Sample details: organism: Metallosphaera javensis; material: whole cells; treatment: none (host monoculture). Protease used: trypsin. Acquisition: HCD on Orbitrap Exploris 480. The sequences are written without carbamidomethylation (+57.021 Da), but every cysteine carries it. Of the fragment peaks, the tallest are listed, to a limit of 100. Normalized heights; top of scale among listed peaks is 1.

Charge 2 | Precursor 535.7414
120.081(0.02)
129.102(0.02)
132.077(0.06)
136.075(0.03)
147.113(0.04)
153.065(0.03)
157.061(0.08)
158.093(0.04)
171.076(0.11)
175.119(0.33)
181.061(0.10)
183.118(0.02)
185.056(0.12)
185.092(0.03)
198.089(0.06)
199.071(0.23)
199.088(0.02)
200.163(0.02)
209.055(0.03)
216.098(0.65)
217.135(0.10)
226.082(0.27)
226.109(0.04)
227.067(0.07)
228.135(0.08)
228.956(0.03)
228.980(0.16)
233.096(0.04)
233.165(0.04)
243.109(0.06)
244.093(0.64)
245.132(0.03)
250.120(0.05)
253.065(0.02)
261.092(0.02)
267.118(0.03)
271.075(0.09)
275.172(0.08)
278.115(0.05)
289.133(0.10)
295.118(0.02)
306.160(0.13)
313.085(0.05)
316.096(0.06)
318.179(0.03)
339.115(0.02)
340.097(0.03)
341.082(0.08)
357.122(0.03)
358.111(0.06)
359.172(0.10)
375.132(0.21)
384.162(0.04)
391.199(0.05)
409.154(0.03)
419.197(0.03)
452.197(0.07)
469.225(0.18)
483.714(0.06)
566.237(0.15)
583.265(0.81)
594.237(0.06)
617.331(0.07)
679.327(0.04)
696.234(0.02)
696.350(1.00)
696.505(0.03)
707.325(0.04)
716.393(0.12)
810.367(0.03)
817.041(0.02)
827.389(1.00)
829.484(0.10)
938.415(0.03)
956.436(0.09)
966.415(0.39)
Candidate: NEMINYMR, high
PTMs: none; Calculated mass: 1069.4685 Da; Precursor mass error: -0.2 ppm; Stretches of unproven order: none
Fragment matches:
- y1, 175.119
- y2, 306.160
- y3, 469.225
- y4, 583.265
- y5, 696.350
- y6, 827.389
- y7, 956.436
- b2, 244.093
- b3, 375.132
- y1-NH3, 158.093
- y2-NH3, 289.133
- y3-NH3, 452.197
- y4-NH3, 566.237
- y5-NH3, 679.327
- y6-NH3, 810.367
- y7-H2O, 938.415
- b2-H2O, 226.082
- b2-NH3, 227.067
- b3-H2O, 357.122
- a2, 216.098
- int(MI-CO), 217.135
- int(IN), 228.135
- int(EM-CO), 233.096
- int(MI), 245.132
- int(NY-CO), 250.120
- int(EM), 261.092
- int(NY), 278.115
- int(MIN), 359.172
- int(INY), 391.199
- int(NYM), 409.154
- imm. Y, 136.075